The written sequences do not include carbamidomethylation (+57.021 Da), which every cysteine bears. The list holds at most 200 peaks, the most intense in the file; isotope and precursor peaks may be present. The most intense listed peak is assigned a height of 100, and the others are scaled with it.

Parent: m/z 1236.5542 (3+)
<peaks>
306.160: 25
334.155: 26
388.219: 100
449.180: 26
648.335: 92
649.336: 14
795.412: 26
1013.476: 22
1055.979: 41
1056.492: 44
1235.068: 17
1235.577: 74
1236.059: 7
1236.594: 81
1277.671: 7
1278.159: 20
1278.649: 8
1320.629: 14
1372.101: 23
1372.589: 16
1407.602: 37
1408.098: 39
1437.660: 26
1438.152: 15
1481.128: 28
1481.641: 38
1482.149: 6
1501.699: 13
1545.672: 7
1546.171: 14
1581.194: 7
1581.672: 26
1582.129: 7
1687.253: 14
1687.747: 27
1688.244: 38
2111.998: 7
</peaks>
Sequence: FWDEQQSFAVTEQPGKDTYYCLSMFPYPSGK at M+1
Conf.: 55%
Runners-up: none found
Assigned peaks: 388.219 = y4; 648.335 = y6; 1013.476 = y9; 1055.979 = y18(2+); 1687.253 = y29(2+); 334.155 = b2; 449.180 = b3; 306.160 = a2; 649.336 = y6 iso1; 1687.747 = y29(2+) iso1; 1688.244 = y29(2+) iso2

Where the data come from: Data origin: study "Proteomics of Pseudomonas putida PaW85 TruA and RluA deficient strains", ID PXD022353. The biological source of the sample is Pseudomonas putida KT2440. Sample details: strain: PaW85 (KT2440 isogenic); material: whole cells; genotype: wild type; medium: M9 glucose + casamino acids; time: mid-log phase. Cleavage enzyme: trypsin. Recorded on LTQ Orbitrap XL.